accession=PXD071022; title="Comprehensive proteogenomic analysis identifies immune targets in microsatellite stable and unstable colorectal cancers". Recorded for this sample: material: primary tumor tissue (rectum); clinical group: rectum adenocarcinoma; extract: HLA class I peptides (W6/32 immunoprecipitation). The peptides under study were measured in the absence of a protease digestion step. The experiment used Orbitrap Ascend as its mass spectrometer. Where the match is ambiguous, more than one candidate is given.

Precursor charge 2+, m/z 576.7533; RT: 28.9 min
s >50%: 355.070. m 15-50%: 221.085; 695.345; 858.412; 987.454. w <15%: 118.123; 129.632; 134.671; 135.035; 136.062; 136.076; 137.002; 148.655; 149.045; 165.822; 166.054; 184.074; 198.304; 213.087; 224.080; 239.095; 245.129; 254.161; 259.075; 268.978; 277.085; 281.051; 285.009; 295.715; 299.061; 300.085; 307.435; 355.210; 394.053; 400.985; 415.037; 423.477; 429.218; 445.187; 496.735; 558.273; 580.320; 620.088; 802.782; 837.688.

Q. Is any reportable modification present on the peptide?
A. Yes, as follows: oxidation on M9.

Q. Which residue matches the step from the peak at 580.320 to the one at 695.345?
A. Observed 115.025, residue mass 115.027, matched to aspartate (D).

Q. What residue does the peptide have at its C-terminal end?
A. Methionine, symbol M.

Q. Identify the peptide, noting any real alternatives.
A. RPTPQDYEM[+15.9949]
ID confidence: 0.99

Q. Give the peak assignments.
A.
  136.076 Imm-Y
  166.054 y1
  254.161 b2
  277.085 y2-H2O
  355.210 b3
  580.320 b5
  695.345 b6
  858.412 b7
  987.454 b8

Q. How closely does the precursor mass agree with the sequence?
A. The theoretical m/z is 576.7531, which gives an error of +0.3 ppm.

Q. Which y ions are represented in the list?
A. y1.

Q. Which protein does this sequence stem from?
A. Chromodomain-helicase-DNA-binding protein 8 (CHD8, Q9HCK8), residues 2035 to 2043.